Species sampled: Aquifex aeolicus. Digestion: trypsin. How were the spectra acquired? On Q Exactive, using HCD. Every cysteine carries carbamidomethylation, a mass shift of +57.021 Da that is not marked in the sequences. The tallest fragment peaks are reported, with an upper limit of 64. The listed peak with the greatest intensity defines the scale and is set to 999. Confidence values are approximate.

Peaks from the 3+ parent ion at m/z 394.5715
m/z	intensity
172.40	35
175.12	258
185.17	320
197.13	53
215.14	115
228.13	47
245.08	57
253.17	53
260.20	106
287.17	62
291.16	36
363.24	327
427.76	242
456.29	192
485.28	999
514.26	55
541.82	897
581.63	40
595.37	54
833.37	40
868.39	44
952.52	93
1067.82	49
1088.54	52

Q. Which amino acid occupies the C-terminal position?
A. Residue: arginine (R).

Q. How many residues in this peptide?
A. Number of residues: 10.

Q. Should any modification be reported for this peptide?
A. No reportable modification.

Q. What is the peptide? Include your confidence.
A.
  VLDEIRPALR, very high, 99%

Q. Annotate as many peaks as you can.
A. 175.12 y1+, 185.17 a2+, 245.08 int DE, 363.24 y6++, 427.76 y7++, 456.29 y4+, 485.28 y8++, 514.26 int DEIR, 541.82 y9++, 595.37 y5-NH3+, 952.52 y8-NH3+